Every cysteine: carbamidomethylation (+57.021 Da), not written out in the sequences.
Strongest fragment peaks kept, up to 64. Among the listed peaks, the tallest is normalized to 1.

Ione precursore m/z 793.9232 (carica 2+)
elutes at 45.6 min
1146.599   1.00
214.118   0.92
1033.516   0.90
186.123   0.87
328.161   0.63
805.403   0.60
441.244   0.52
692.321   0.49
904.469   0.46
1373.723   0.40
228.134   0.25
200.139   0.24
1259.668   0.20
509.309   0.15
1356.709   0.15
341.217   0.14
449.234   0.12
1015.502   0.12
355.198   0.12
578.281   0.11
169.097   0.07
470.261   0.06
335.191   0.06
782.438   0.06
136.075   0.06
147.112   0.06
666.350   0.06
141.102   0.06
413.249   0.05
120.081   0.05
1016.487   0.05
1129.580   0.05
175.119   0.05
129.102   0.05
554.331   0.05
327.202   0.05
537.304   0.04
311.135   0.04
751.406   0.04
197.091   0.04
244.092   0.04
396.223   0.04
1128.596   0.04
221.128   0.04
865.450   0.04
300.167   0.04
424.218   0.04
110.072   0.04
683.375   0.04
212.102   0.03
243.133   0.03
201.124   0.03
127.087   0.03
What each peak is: 1146.599 y10, 214.118 b2, 1033.516 y9, 186.123 a2, 328.161 b3, 805.403 y7, 441.244 b4, 692.321 y6, 904.469 y8, 1373.723 y12, 228.134 internal-NL, 200.139 internal-NL-CO, 1356.709 y12-NH3, 341.217 internal-NLL, 449.234 y4, 1015.502 y9-H2O, 578.281 y5, 470.261 internal-NLLE, 335.191 y3, 782.438 b7, 147.112 y1, 666.350 b6-NH3, 413.249 a4, 1016.487 y9-NH3, 1129.580 y10-NH3, 129.102 y1-H2O, 554.331 b5, 327.202 internal-VNL, 537.304 b5-NH3, 311.135 b3-NH3, 197.091 b2-NH3, 244.092 internal-NE, 1128.596 y10-H2O, 300.167 a3, 424.218 b4-NH3, 683.375 b6, 243.133 internal-LE
Top hit: NVNLLEVLNENSTK
Match confidence: almost certain
Calculated mass: 1585.8312 Da
Mass error: +0.4 ppm
Matched intensity: 90%
Bond coverage: 11 of 13
Protein: alpha-glucosidase (NEZAVI_LOCUS4851, A0A9P0E5J9)
Position in protein: 552-565
Order not fixed by the main ion series: N1-V2, S12-T13

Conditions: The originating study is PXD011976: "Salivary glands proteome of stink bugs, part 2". Source species: Nezara viridula. Conditions of this sample: material: salivary glands; sex and stage: mature female; extract: soluble protein extract, trypsin digest. Enzymatic digestion was performed using trypsin. The experiment used Q Exactive Plus as its mass spectrometer.